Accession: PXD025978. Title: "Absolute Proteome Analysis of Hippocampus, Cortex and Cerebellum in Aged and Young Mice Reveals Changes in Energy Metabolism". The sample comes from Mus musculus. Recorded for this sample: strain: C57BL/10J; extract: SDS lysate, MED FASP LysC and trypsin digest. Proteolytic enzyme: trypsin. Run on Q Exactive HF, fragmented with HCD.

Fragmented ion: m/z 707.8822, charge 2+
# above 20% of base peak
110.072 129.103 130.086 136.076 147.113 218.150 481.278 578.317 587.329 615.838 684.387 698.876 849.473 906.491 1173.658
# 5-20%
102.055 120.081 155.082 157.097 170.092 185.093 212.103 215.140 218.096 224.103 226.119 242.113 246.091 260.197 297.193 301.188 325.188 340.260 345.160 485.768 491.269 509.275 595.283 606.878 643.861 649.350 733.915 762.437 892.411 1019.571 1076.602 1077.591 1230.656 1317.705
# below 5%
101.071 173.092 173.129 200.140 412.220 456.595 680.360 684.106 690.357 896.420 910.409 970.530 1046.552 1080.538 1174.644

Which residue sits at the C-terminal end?
That is lysine (K).

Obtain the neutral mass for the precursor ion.
Neutral mass: 1413.750 Da; formula: (m/z − 1.00728) × 2.

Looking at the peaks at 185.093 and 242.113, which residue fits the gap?
gap=57.020; residue=glycine (G); residue mass=57.021

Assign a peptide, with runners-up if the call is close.
PSGPGLGSLASSSVAK (secure, 99%)

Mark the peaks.
y1 at 147.113; y2 at 218.150; y6 at 578.317; y7 at 649.350; y8 at 762.437; y9 at 849.473; y10 at 906.491; y11 at 1019.571; y12 at 1076.602; y13 at 1173.658; y13^2 at 587.329; y14 at 1230.656; y14^2 at 615.838; y15 at 1317.705; b2 at 185.093; b3 at 242.113; b6 at 509.275; y1-18 at 129.103; y1-17 at 130.086; y2-18 at 200.140; b3-18 at 224.103; b6-18 at 491.269; b13-18 at 1080.538; a2 at 157.097; a6 at 481.278; precursor-18^2 at 698.876; int GP at 155.082; int GPG at 212.103; int GPGL at 325.188; int PGLGS at 412.220